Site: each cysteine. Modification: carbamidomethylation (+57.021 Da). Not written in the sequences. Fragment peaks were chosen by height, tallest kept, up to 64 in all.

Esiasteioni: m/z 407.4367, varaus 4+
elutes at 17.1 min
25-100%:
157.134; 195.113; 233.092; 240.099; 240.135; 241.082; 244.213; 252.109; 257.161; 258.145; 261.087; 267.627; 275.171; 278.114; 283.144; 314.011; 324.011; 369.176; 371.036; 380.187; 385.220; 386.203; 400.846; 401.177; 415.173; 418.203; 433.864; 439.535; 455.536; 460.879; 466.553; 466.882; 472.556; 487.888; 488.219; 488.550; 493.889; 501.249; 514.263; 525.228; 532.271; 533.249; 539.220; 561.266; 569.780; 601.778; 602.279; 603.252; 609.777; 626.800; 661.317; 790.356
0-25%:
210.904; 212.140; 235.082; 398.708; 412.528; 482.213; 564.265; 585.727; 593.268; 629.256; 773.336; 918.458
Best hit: FYNHM[Oxidation]KEEEQQK (confidence 0.99)
Modified residues: oxidation on M5
Calculated mass: 1625.7144 Da
Error: +2.0 ppm
Explained intensity: 38%
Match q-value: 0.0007
Fragment assignments: 258.145 -> y2-NH3 | 283.144 -> a2 | 569.780 -> y9-CH4SO^2 | 386.203 -> y3-NH3 | 493.889 -> y11^3 | 602.279 -> y9^2 M+1 | 415.173 -> internal YNH | 661.317 -> y5 | 439.535 -> y10^3 | 385.220 -> y3-H2O | 790.356 -> y6 | 257.161 -> y2-H2O | 501.249 -> y8-CH4SO^2 | 532.271 -> y4 | 533.249 -> y8^2 | 601.778 -> y9^2 | 514.263 -> y4-H2O | 275.171 -> y2 | 918.458 -> y7 | 593.268 -> y9-NH3^2 | 773.336 -> y6-NH3

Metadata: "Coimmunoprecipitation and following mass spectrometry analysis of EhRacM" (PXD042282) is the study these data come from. The sample is from Entamoeba histolytica HM-1:IMSS. Protease used: trypsin. The peptides were measured on Orbitrap Fusion Lumos.